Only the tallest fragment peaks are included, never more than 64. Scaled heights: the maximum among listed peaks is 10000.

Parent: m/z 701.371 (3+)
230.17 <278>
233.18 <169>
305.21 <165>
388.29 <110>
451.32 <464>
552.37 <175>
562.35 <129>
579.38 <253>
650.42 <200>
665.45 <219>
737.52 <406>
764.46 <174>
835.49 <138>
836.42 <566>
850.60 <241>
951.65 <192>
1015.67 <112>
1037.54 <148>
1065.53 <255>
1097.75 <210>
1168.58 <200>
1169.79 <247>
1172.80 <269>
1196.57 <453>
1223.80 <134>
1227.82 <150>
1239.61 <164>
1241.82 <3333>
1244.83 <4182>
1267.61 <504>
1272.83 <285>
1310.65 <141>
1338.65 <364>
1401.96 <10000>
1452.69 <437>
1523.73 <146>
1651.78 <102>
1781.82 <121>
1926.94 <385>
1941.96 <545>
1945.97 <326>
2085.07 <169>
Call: (+304.21)-REMDQTMAANAQK(+304.21), high
Modifications: a TMTpro tag on the N-terminus and a TMTpro tag on K13; Elemental formula: C74[13C]14H150N22[15N]4O28S2; Theoretical neutral mass: 2101.0905 Da; Backbone bonds with an ion: 8 of 12; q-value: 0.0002; From protein: UMP-CMP kinase (Cmpk1, Q4KM73); Location: 74-86; Species: Rattus norvegicus; Measured neutral mass: 2101.091 Da
Fragment ions: 305.21 intact tag | 451.32 y1 | 562.35 y2-NH3 | 579.38 y2 | 650.42 y3 | 764.46 y4 | 835.49 y5 | 836.42 b4 | 1037.54 a6 | 1065.53 b6 | 1168.58 a7 | 1196.57 b7 | 1239.61 a8 | 1267.61 b8 | 1310.65 a9 | 1338.65 b9 | 1452.69 b10 | 1523.73 b11 | 1651.78 b12

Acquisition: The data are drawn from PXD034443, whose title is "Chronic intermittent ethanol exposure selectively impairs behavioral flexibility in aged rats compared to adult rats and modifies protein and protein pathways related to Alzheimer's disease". Species sampled: Rattus norvegicus. Sample conditions: material: hippocampus; time: aged (70 weeks old at start); tmt mix: ethanol gavage and water gavage rats; fraction: 22. The enzyme used for digestion was trypsin. Spectra from Q Exactive HF.